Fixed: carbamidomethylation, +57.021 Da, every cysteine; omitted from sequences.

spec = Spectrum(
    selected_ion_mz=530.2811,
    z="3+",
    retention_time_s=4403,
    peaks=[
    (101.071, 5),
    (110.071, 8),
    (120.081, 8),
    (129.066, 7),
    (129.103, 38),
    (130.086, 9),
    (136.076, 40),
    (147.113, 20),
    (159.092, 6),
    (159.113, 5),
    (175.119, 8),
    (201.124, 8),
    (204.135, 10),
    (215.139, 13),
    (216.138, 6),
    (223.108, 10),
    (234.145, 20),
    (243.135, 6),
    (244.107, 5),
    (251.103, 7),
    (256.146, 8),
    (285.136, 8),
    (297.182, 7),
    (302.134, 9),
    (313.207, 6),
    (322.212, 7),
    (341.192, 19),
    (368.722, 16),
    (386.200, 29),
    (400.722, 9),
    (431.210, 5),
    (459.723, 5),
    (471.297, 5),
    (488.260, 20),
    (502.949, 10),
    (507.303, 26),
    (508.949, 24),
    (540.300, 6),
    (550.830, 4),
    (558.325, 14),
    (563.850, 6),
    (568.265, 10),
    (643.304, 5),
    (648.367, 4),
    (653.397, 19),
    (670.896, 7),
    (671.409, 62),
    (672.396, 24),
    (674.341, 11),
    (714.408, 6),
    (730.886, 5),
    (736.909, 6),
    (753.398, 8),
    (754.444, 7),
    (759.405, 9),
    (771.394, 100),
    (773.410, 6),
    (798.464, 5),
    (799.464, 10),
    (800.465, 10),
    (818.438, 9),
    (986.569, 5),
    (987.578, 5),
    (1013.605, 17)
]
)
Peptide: AGTKLSLM[Oxidation]PWFHGK
Assignment confidence: almost certain, 99%
Modified residues: oxidation on M8 | Formula: C74H113N19O18S | Error: -1.1 ppm | Cleavages seen: 11 of 13 | Taxon: Homo sapiens | Order taken from the database: T3-L5
Ions assigned: 101.071: a2, 110.071: immonium H, 120.081: immonium F, 129.066: b2, 129.103: y1-H2O, 130.086: y1-NH3, 147.113: y1, 159.092: immonium W, 201.124: int. LS, 204.135: y2, 285.136: int. FH, 341.192: y3, 386.200: y6^2, 400.722: b8-H2O^2, 431.210: int. PWF, 459.723: y7^2, 471.297: b5, 488.260: y4, 508.949: precursor-CH4SO^3, 558.325: b6, 568.265: int. PWFH, 653.397: b7-H2O, 671.409: b7, 674.341: y5, 730.886: y12^2, 754.444: b8-CH4SO, 759.405: y13^2, 771.394: y6, 818.438: b8

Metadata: Sample origin: Homo sapiens. enzyme=trypsin. Fragment ions were generated by HCD.